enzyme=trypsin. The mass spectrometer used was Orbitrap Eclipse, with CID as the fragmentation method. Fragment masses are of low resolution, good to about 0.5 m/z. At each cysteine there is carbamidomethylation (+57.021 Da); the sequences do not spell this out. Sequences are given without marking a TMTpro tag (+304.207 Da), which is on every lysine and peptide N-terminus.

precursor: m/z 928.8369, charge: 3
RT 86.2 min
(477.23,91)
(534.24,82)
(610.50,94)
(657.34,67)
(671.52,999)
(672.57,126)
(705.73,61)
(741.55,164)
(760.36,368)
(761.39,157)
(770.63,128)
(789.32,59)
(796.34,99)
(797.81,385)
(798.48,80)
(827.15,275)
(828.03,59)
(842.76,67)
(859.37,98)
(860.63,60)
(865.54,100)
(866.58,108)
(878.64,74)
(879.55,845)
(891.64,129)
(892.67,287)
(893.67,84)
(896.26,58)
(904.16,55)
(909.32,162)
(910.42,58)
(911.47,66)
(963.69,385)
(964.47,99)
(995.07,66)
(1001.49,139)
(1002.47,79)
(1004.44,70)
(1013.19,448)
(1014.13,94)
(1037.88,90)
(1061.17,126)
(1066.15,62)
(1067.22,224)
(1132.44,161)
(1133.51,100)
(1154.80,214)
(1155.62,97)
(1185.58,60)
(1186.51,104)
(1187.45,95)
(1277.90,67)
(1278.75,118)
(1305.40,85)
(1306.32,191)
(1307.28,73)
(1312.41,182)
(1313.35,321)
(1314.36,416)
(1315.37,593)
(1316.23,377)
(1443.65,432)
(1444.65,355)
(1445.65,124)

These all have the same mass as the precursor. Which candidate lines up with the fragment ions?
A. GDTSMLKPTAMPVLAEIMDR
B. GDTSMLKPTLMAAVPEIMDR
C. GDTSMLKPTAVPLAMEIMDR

Selected: B, GDTSMLKPTLMAAVPEIMDR. Per candidate, the matched b and y ions number 11 for A, 19 for B and 13 for C.

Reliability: 99%
Peak assignments: 534.24 y4 | 760.36 y6 | 859.37 y7 | 1001.49 y9 | 1132.44 y10 | 1443.65 y13 | 995.07 y15(2+) | 1154.80 y18(2+) | 477.23 b2 | 796.34 b5 | 909.32 b6 | 671.52 b7(2+) | 770.63 b9(2+) | 827.15 b10(2+) | 892.67 b11(2+) | 963.69 b13(2+) | 1013.19 b14(2+) | 761.39 y6 13C | 910.42 b6 13C | 1002.47 y9 13C | 1133.51 y10 13C | 1444.65 y13 13C